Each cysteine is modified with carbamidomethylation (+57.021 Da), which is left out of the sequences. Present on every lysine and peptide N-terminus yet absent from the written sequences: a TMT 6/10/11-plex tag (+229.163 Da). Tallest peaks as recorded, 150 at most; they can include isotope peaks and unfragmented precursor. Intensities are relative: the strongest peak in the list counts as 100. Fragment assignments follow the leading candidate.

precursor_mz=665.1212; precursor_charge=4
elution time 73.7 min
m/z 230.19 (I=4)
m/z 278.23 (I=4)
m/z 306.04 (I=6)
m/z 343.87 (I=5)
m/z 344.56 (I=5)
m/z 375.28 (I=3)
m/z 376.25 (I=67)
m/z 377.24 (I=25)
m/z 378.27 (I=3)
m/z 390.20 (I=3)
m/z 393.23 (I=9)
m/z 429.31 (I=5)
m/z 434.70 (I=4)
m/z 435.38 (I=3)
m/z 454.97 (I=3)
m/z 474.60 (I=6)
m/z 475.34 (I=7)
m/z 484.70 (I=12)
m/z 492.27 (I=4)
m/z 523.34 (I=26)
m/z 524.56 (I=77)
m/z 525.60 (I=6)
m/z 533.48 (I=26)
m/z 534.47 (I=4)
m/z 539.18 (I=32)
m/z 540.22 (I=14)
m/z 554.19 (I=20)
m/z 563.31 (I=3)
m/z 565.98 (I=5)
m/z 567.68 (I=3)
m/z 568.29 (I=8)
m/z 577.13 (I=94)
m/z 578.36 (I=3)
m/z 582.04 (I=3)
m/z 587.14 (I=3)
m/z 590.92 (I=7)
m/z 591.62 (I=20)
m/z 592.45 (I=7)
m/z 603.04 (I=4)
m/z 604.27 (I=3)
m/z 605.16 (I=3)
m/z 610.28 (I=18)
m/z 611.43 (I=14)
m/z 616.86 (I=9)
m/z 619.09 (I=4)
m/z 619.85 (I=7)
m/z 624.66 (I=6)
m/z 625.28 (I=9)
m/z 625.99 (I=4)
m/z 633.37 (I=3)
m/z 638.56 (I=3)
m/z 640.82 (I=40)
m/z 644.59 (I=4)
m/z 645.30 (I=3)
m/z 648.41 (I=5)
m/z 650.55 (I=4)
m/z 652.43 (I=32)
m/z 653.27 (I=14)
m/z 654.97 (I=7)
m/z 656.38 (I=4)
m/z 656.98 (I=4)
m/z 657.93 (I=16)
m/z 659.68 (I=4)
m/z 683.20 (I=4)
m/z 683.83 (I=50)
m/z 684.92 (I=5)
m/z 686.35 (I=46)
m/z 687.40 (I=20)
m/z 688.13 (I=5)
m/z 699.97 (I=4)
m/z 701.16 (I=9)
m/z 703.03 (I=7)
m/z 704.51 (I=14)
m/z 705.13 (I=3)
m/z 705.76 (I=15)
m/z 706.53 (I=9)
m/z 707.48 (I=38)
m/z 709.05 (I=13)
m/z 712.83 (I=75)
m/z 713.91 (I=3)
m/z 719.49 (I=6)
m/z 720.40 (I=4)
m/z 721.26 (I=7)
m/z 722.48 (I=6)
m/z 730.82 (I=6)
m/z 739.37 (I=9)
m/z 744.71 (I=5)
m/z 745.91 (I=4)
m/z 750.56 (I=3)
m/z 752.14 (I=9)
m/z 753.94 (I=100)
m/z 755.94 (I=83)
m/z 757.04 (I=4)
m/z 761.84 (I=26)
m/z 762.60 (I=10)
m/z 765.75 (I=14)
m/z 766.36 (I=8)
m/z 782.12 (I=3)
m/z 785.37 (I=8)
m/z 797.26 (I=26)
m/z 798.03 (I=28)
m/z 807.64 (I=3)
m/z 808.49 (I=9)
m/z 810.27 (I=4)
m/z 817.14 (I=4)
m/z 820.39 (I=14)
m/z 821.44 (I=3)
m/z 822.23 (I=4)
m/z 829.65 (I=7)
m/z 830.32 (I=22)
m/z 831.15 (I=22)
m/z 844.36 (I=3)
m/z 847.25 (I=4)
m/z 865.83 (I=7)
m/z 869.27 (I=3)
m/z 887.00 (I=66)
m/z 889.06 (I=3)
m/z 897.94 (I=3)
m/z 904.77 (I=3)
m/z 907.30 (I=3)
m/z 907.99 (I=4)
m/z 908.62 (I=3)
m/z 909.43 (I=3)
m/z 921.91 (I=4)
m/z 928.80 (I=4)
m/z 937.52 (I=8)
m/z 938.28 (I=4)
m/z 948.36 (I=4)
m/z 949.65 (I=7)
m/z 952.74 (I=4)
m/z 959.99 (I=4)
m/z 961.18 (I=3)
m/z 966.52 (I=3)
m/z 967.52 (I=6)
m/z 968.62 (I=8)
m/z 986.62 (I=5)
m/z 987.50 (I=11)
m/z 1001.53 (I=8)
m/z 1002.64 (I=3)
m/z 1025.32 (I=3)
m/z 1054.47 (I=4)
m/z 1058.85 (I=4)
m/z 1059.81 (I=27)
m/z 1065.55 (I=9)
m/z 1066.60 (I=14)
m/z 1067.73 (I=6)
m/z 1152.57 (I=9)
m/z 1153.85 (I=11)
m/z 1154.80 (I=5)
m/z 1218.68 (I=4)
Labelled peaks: y1 = 376.25; y4²⁺ = 393.23; y2 = 539.18; y2+i = 540.22; b9²⁺ = 625.28; y3 = 686.35; y3+i = 687.40; y4 = 785.37; y12²⁺ = 797.26; b6 = 966.52; b7 = 1065.55; b8 = 1152.57
Shortlist:
- FPDYLTVSPPIGDLQVFYK | 90%
Monoisotopic mass: 2656.4558 Da; Share of listed intensity explained: 14%; Backbone bonds with an ion: 8 of 18; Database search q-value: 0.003; Protein's organism: Homo sapiens; Order not shown by the fragments: F1-T6, P10-Q15

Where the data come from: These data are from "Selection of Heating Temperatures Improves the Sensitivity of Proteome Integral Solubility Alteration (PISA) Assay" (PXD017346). Sample origin: Homo sapiens. The proteins had been digested by trypsin. Peptides were fragmented with CID and the spectra were recorded on Orbitrap Fusion. Fragment tolerance: 0.5 m/z.